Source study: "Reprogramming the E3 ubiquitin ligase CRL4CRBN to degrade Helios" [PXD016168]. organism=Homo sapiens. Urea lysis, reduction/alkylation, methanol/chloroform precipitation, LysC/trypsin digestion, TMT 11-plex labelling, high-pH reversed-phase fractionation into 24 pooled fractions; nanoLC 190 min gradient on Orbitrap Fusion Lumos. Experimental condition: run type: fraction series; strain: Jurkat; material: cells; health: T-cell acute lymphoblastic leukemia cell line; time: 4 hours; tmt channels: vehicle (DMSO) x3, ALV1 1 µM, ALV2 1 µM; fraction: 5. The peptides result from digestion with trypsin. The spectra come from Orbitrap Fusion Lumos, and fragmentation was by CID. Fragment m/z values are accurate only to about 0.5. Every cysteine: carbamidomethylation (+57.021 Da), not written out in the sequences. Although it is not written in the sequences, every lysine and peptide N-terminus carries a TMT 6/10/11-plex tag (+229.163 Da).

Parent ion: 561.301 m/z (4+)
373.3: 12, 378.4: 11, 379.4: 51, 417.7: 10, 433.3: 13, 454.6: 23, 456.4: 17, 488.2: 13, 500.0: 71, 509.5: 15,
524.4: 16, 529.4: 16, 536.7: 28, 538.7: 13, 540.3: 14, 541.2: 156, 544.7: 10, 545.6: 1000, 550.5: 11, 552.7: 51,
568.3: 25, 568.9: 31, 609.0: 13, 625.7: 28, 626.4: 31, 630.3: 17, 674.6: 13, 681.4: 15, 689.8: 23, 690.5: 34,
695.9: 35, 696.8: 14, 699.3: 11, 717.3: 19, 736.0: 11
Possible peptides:
  WLTSM(+15.99)QDHSRPPQGK (99%)
Backbone bonds with an ion: 4 of 14 | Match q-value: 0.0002 | Protein: Gem-associated protein 5 (GEMIN5, Q8TEQ6) | Position in protein: 710-724 | Taxon: Homo sapiens | Precursor neutral mass: 2241.175 Da | Stretches of unproven order: W1-M5, S9-K15
What each peak is:
373.3: 12 unknown, 378.4: 11 unknown, 379.4: 51 unknown, 417.7: 10 unknown, 433.3: 13 unknown, 454.6: 23 unknown, 456.4: 17 unknown, 488.2: 13 unknown, 500.0: 71 y7^2+, 509.5: 15 unknown,
524.4: 16 unknown, 529.4: 16 unknown, 536.7: 28 unknown, 538.7: 13 unknown, 540.3: 14 unknown, 541.2: 156 unknown, 544.7: 10 unknown, 545.6: 1000 b7-18^2+, 550.5: 11 unknown, 552.7: 51 unknown,
568.3: 25 y8^2+, 568.9: 31 unknown, 609.0: 13 unknown, 625.7: 28 y9^2+, 626.4: 31 unknown, 630.3: 17 unknown, 674.6: 13 unknown, 681.4: 15 unknown, 689.8: 23 y10^2+, 690.5: 34 unknown,
695.9: 35 unknown, 696.8: 14 unknown, 699.3: 11 unknown, 717.3: 19 unknown, 736.0: 11 unknown